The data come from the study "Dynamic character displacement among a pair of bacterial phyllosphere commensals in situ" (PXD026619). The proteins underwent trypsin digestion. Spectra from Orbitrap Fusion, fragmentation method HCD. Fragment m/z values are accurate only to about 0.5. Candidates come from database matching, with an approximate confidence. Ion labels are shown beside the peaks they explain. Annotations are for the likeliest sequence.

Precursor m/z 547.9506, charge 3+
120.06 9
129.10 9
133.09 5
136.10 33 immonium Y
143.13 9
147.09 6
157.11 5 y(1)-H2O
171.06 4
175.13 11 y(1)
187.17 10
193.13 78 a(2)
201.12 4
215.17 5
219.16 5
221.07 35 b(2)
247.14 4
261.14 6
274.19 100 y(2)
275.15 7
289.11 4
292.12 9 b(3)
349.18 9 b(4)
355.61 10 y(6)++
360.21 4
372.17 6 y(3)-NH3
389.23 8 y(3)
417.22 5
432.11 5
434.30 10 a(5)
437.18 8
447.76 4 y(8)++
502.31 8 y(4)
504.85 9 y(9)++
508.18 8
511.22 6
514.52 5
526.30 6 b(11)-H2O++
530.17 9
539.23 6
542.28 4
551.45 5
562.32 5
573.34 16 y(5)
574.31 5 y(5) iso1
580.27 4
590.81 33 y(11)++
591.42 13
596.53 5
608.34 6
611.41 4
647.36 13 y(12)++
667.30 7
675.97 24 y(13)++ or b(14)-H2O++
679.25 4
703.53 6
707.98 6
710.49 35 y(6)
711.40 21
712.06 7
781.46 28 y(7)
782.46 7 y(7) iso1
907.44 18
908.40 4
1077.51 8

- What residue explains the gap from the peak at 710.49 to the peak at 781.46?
  The residue matching the gap of 70.97 is alanine (A), residue mass 71.04.

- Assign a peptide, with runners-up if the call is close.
  GYAGIGDNLAHALDVR, 99%

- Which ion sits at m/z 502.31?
  That's y(4) at m/z 502.31, in other words the last 4 residues (LDVR), charge 1+.

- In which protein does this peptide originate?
  Cobaltochelatase subunit CobT (cobT, A0A7Y7QZ02, Sphingomonas sanguinis), residues 108 to 123; it is shared, with other genes numbering 3.